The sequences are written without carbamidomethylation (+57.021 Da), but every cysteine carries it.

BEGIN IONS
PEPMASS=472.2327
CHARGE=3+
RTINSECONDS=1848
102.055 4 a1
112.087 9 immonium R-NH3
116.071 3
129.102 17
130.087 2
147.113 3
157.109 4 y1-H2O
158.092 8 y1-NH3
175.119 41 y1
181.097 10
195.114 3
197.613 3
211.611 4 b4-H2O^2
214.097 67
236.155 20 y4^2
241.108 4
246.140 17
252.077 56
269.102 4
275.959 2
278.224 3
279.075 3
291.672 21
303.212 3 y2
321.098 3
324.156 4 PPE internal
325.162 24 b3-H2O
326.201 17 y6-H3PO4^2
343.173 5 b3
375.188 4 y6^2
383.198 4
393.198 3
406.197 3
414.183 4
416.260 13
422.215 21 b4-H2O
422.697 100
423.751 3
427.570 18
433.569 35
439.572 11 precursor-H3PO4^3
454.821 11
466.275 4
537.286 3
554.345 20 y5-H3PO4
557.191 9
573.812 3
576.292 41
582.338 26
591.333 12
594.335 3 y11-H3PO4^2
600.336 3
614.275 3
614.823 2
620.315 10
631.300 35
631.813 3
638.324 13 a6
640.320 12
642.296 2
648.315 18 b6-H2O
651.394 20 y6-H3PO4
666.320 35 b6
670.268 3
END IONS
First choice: EGRPPEPT[Phospho]PAKR (confidence 0.99)
Modifications: phosphorylation on T8
Chemical formula: C57H96N19O21P
Error: -0.2 ppm
Explained intensity: 33%
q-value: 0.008
Source protein: Serine/arginine repetitive matrix protein 2 (SRRM2, Q9UQ35)
Taxon: Homo sapiens
Neutral mass: 1413.676 Da

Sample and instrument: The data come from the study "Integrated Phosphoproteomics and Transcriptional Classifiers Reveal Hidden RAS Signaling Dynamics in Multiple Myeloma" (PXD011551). The sample derives from Homo sapiens. Sample conditions: health: multiple myeloma; strain: MM.1S; extract: phosphopeptide enrichment (Fe3+-IMAC). Protein digestion was performed with trypsin. The peptide ions were fragmented by HCD; the mass spectrometer was Q Exactive Plus.